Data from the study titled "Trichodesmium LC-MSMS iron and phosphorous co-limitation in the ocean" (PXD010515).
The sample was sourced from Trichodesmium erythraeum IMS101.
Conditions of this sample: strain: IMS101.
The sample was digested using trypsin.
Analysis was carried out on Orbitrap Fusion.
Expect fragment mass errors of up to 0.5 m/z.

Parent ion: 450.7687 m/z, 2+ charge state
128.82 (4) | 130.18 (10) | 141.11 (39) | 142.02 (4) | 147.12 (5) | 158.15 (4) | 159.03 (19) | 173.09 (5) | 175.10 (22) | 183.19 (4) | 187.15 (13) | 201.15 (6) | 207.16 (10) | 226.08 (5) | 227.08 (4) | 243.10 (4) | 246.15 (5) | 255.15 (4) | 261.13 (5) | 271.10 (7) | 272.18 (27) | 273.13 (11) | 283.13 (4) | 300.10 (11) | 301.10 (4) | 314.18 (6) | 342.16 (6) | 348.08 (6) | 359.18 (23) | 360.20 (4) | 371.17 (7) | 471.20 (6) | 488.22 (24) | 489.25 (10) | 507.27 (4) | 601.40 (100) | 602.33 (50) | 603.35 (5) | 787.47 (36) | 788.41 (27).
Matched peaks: 601.40 y(5), 602.33 y(5)+i, 787.47 y(6), 272.18 a(2), 488.22 y(4), 359.18 y(3), 175.10 y(1), 159.03 immonium W, 300.10 b(2), 489.25 y(4)+i, 271.10 y(2)-NH3, 342.16 y(3)-NH3, 471.20 y(4)-NH3, 360.20 y(3)+i, 158.15 y(1)-NH3, 283.13 b(2)-NH3
Peptide: IWIEALR - 0.99
PTMs: none
Monoisotopic mass: 899.5229 Da
Error: -0.0 ppm
Bonds covered: 5 of 6
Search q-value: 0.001
Protein: Phosphatidylglycerol--prolipoprotein diacylglyceryl transferase (lgt, Q115J1)
Residues: 233-239
Species: Trichodesmium erythraeum
Observed mass: 899.523 Da